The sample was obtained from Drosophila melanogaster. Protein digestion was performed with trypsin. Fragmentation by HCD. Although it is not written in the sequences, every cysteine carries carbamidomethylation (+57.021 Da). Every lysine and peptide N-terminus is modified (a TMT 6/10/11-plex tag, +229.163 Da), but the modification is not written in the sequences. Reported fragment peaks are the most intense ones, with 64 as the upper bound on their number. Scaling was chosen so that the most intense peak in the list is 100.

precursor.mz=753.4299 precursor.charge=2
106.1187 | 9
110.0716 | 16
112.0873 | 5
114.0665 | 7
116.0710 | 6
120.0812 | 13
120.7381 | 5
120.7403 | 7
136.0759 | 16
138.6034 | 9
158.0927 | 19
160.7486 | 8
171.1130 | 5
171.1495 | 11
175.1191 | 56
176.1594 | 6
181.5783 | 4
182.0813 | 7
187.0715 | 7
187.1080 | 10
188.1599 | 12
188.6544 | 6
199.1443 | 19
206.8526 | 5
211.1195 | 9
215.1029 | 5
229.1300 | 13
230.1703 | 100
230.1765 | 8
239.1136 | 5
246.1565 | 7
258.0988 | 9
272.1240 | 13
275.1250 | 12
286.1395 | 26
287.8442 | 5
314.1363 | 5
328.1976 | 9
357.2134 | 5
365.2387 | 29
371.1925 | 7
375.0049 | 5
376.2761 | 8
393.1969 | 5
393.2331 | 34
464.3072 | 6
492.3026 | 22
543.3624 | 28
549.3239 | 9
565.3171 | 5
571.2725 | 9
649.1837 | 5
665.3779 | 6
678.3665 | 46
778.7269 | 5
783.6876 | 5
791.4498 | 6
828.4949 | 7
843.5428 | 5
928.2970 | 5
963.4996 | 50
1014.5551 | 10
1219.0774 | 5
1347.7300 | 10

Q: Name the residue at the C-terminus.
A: That is arginine (R).

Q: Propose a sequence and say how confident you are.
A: YVGEIGDVVVAR (99%)

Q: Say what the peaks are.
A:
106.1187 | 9 ?
110.0716 | 16 ?
112.0873 | 5 imm R-17
114.0665 | 7 ?
116.0710 | 6 ?
120.0812 | 13 ?
120.7381 | 5 ?
120.7403 | 7 ?
136.0759 | 16 imm Y
138.6034 | 9 ?
158.0927 | 19 y1-17
160.7486 | 8 ?
171.1130 | 5 IG internal
171.1495 | 11 VV-28 internal
175.1191 | 56 y1
176.1594 | 6 ?
181.5783 | 4 ?
182.0813 | 7 ?
187.0715 | 7 GE internal
187.1080 | 10 DV-28 internal
188.1599 | 12 ?
188.6544 | 6 ?
199.1443 | 19 VV internal
206.8526 | 5 ?
211.1195 | 9 ?
215.1029 | 5 DV internal
229.1300 | 13 y2-17
230.1703 | 100 intact tag
230.1765 | 8 ?
239.1136 | 5 ?
246.1565 | 7 y2
258.0988 | 9 ?
272.1240 | 13 GDV internal
275.1250 | 12 ?
286.1395 | 26 VGE internal
287.8442 | 5 ?
314.1363 | 5 ?
328.1976 | 9 y3-17
357.2134 | 5 ?
365.2387 | 29 a1
371.1925 | 7 GDVV internal
375.0049 | 5 ?
376.2761 | 8 ?
393.1969 | 5 ?
393.2331 | 34 b1
464.3072 | 6 a2
492.3026 | 22 b2
543.3624 | 28 y5
549.3239 | 9 b3
565.3171 | 5 ?
571.2725 | 9 ?
649.1837 | 5 ?
665.3779 | 6 ?
678.3665 | 46 b4
778.7269 | 5 ?
783.6876 | 5 ?
791.4498 | 6 b5
828.4949 | 7 y8
843.5428 | 5 ?
928.2970 | 5 ?
963.4996 | 50 b7
1014.5551 | 10 y10
1219.0774 | 5 ?
1347.7300 | 10 ?

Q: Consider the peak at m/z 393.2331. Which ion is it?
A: The peak at m/z 393.2331 is assigned to b1, which represents the first residue (Y), charge 1+.